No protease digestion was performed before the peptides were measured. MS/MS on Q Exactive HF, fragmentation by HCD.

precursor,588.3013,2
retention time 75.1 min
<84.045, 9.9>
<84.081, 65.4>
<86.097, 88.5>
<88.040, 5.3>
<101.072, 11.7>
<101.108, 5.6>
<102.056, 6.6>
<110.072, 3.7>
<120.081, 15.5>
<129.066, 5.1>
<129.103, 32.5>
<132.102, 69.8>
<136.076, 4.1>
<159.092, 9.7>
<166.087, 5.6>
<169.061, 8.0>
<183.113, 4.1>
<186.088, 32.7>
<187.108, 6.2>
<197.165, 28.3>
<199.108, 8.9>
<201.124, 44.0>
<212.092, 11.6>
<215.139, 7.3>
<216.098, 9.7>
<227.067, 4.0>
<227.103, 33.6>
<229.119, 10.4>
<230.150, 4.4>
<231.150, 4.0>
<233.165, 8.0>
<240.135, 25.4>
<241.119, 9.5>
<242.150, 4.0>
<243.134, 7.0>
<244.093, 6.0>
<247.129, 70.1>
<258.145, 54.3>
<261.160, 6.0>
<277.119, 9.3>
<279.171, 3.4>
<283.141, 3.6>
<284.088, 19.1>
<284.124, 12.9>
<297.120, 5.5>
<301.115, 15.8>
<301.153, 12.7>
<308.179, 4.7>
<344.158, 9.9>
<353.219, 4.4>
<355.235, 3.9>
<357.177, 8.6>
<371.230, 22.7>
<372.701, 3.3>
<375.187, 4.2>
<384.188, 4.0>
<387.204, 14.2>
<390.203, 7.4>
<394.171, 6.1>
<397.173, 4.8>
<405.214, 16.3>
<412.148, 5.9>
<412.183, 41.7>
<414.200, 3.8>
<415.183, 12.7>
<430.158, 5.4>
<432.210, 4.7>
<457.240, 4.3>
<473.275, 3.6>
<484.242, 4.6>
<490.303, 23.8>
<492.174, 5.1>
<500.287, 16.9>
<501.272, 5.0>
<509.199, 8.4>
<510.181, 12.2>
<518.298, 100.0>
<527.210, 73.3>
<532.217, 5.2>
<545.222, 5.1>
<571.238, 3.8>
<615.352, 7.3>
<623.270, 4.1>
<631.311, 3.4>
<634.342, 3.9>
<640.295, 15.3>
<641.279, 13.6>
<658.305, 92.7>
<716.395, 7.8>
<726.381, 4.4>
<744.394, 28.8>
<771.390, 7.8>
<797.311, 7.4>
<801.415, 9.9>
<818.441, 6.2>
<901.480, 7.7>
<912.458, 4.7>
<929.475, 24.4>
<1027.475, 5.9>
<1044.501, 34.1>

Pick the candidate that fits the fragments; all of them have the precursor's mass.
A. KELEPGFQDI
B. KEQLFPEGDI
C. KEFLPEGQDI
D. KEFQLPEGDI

C, which is KEFLPEGQDI. Ion matches (b and y): 8 for A, 5 for B, 16 for C and 7 for D.

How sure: almost certain, 99%
Peak identities: y1 (132.102) | y2 (247.129) | y3 (375.187) | y4 (432.210) | y6 (658.305) | y7 (771.390) | b2 (258.145) | b3 (405.214) | b4 (518.298) | b5 (615.352) | b5²⁺ (308.179) | b6 (744.394) | b6²⁺ (372.701) | b7 (801.415) | b8 (929.475) | b9 (1044.501) | y2-H2O (229.119) | y3-H2O (357.177) | y4-H2O (414.200) | y4-NH3 (415.183) | y6-H2O (640.295) | y6-NH3 (641.279) | b2-H2O (240.135) | b2-NH3 (241.119) | b3-H2O (387.204) | b4-H2O (500.287) | b4-NH3 (501.272) | b6-H2O (726.381) | b9-NH3 (1027.475) | a1 (101.108) | a2 (230.150) | a4 (490.303) | a6 (716.395) | a8 (901.480) | GQ internal (186.088) | PE-CO internal (199.108) | QD-CO internal (216.098) | PE internal (227.103) | FL-CO internal (233.165) | QD internal (244.093) | FL internal (261.160) | EF internal (277.119) | PEG internal (284.124) | GQD internal (301.115) | EFL internal (390.203) | PEGQ internal (412.183) | EGQD internal (430.158) | PEGQD internal (527.210) | immonium E-H2O (84.045) | immonium K-NH3 (84.081) | immonium L/I (86.097) | immonium D (88.040) | immonium Q (101.072) | immonium E (102.056) | immonium F (120.081)